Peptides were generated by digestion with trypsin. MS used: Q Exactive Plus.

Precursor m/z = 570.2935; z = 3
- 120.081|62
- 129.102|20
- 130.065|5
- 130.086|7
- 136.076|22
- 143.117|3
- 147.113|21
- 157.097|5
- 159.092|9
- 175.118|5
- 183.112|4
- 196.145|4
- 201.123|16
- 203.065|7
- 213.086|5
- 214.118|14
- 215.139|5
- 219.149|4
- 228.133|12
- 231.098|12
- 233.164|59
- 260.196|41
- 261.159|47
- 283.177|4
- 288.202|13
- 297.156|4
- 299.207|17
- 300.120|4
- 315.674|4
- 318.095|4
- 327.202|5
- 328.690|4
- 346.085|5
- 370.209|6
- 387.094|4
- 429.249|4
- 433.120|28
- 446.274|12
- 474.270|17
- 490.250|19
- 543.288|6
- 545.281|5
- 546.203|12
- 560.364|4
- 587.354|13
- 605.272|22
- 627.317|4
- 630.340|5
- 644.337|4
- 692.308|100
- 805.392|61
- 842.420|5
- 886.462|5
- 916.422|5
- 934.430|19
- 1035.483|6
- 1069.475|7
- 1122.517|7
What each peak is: no assignments
Candidate peptides: none found
Observed mass: 1707.859 Da